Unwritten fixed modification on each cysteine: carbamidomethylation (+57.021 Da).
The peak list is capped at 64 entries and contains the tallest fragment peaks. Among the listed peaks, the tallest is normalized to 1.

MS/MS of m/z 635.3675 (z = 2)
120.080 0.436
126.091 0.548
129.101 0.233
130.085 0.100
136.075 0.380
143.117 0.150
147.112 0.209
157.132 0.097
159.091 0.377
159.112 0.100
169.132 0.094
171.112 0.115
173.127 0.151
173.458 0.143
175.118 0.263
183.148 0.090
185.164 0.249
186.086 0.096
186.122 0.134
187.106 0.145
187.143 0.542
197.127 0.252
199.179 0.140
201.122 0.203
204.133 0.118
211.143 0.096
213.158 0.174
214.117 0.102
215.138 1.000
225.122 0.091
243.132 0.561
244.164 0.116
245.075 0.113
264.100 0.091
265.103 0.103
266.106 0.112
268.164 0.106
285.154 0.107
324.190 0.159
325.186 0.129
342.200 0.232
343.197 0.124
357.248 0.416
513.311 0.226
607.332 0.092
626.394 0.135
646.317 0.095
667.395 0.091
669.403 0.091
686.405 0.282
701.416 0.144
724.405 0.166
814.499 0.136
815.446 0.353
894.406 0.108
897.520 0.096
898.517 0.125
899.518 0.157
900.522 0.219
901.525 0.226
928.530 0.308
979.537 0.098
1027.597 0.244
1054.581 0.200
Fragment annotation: y1 +K 147.11, y3 +PL 357.25, y6 +TID 686.41, y7 +E 815.45, y8 +L 928.53, y9 +V 1027.60, b2 +EL 243.13, b3 +V 342.20, y1-H2O 129.10, y1-NH3 130.09, b2-H2O 225.12, b3-H2O 324.19, a2 215.14
Putative IDs:
#1 ELVLETIDPLK, probability 0.99
Molecular formula: C58H100N12O19
Explained intensity: 33%
Bonds covered: 6 of 10
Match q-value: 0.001
Residues the ladder does not order: E1-L2, T6-D8, P9-L10

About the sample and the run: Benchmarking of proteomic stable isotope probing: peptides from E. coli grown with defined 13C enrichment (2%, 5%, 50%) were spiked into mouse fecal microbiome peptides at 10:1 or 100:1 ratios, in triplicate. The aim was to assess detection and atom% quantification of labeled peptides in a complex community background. Experimental condition: organism: mouse gut microbiome with Escherichia coli spike-in; material: feces peptides spiked with E. coli peptides; treatment: 13C-labeled E. coli peptide spike-in; dose: 50 atom% 13C. Cleavage enzyme: trypsin. Spectra were acquired by HCD fragmentation; the instrument was Orbitrap Fusion.